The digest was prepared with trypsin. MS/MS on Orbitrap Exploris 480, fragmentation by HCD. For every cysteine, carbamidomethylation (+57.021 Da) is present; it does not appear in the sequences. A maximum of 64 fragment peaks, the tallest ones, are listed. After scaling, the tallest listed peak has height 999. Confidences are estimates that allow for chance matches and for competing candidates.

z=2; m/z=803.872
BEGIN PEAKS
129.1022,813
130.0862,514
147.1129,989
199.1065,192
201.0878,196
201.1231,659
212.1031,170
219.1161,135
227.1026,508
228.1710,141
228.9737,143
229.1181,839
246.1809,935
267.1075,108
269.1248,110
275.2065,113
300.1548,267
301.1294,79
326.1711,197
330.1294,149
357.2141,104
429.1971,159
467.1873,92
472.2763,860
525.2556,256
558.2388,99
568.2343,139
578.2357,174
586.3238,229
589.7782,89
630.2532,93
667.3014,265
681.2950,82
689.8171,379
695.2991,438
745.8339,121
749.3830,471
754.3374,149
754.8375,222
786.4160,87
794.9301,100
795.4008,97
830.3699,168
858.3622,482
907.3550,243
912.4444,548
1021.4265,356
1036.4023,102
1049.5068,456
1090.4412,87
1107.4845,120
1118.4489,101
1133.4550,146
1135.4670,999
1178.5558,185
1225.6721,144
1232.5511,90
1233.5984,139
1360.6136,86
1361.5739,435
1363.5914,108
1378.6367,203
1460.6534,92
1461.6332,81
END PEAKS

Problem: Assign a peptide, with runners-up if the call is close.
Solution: VEAEEHYYNPEVK, 99%

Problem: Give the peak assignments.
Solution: 147.1129 is y1+, 246.1809 is y2+, 472.2763 is y4+, 586.3238 is y5+, 749.3830 is y6+, 912.4444 is y7+, 1049.5068 is y8+, 525.2556 is y8++, 1178.5558 is y9+, 589.7782 is y9++, 1378.6367 is y11+, 689.8171 is y11++, 754.3374 is y12++, 229.1181 is b2+, 300.1548 is b3+, 429.1971 is b4+, 558.2388 is b5+, 695.2991 is b6+, 858.3622 is b7+, 1021.4265 is b8+, 1135.4670 is b9+, 568.2343 is b9++, 1361.5739 is b11+, 129.1022 is y1-H2O+, 130.0862 is y1-NH3+, 228.1710 is y2-H2O+, 357.2141 is y3-H2O+, 1360.6136 is y11-H2O+, 1118.4489 is b9-NH3+, 201.1231 is a2+, 667.3014 is a6+, 830.3699 is a7+, 199.1065 is int. PE-CO, 201.0878 is int. EA, 212.1031 is int. NP, 227.1026 is int. PE, 267.1075 is int. EH, 301.1294 is int. HY, 326.1711 is int. PEV, 330.1294 is int. EAE, 467.1873 is int. AEEH, 578.2357 is int. HYYN, 754.8375 is y12++ M+1

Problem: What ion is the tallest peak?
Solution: The identity of the m/z 1135.4670 peak is b9+: the first 9 residues (VEAEEHYYN), charge 1+.

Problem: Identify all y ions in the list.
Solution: y1, y2, y4, y5, y6, y7, y8, y9, y11 and y12.

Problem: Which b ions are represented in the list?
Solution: b2, b3, b4, b5, b6, b7, b8, b9 and b11.

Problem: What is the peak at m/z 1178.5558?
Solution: Peak m/z 1178.5558 -> y9+: the last 9 residues (EHYYNPEVK), charge 1+.